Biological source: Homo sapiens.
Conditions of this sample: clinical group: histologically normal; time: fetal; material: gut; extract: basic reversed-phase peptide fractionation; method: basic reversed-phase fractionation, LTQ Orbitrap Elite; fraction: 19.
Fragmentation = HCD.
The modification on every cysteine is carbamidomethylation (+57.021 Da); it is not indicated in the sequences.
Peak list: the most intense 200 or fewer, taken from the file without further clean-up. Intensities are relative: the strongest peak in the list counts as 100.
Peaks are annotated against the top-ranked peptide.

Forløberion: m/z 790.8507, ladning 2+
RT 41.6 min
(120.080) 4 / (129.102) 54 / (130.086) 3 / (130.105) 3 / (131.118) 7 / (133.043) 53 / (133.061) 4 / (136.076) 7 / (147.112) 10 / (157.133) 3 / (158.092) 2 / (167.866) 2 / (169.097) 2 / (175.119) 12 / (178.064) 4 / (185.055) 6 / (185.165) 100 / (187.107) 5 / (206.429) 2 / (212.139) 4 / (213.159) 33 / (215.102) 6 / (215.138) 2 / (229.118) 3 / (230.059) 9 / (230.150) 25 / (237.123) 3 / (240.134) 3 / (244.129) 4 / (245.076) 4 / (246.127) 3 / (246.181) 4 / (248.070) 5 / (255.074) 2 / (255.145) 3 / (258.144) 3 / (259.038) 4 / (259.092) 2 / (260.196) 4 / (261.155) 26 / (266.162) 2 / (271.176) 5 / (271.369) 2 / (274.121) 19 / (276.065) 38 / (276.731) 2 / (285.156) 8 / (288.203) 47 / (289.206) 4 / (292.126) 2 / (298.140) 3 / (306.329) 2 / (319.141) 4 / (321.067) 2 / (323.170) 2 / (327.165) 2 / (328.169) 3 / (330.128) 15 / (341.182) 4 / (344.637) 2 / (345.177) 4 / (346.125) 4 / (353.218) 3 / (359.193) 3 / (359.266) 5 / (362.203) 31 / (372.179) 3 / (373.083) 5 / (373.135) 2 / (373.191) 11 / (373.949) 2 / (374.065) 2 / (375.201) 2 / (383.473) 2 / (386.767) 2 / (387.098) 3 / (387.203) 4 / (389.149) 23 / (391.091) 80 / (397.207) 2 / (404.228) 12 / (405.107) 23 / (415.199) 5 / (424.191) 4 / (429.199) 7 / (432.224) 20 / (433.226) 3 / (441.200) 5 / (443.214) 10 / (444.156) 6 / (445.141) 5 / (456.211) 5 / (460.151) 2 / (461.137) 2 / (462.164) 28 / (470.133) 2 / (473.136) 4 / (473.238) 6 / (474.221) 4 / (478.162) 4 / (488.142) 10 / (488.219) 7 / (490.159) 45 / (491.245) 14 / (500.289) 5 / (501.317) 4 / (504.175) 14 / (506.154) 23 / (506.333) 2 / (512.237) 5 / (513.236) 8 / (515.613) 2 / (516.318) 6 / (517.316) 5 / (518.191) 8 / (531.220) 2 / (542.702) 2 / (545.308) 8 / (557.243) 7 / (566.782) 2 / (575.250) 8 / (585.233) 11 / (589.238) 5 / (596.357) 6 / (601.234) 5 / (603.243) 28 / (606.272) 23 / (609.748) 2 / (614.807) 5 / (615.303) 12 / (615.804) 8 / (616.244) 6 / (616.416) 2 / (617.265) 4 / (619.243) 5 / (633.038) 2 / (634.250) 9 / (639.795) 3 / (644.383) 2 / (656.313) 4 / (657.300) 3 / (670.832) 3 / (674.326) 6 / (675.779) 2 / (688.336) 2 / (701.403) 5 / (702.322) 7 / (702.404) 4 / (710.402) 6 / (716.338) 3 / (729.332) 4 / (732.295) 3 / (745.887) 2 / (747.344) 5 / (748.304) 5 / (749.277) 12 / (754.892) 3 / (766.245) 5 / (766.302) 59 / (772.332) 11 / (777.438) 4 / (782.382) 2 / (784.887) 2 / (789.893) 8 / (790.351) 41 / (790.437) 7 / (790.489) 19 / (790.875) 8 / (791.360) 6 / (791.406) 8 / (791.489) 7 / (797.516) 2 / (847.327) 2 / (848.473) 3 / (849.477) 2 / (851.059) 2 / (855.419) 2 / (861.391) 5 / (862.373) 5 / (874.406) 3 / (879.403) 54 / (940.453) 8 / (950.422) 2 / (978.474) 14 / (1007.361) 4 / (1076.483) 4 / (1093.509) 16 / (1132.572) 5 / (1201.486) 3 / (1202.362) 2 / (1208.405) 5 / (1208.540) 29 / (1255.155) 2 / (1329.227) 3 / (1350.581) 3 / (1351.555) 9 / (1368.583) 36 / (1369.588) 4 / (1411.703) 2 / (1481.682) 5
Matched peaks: 133.061 (y1 +N), 261.155 (y2 +K), 362.203 (y3 +T), 491.245 (y4 +E), 606.272 (y5 +D), 766.302 (y6 +C), 213.159 (b2 +VL), 373.191 (b3 +C), 488.219 (b4 +D), 603.243 (b5 +D), 244.129 (y2-NH3), 345.177 (y3-NH3), 473.238 (y4-H2O), 474.221 (y4-NH3), 749.277 (y6-NH3), 585.233 (b5-H2O), 1201.486 (b10-H2O), 185.165 (a2), 575.250 (a5), 330.128 (internal-DDV), 341.182 (internal-ETK-H2O), 346.125 (internal-DET), 359.193 (internal-ETK), 387.098 (internal-CDE-H2O), 389.149 (internal-LCD), 391.091 (internal-CDD), 405.107 (internal-CDE), 443.214 (internal-DDVI), 490.159 (internal-CDDV), 504.175 (internal-LCDD), 506.154 (internal-CDET), 518.191 (internal-ICDE), 133.043 (Imm-C(cam))
Match: VLCDDVICDETKN (prob. 0.99)
PTMs: only the fixed ones
Elemental formula: C63H105N17O26S2
Calculated monoisotopic mass: 1579.6858 Da
Mass error: +0.7 ppm
Explained intensity: 39%
Bond coverage: 10 of 12
Taxon: Homo sapiens
Residues whose order the peaks leave open: V1-L2, V6-I7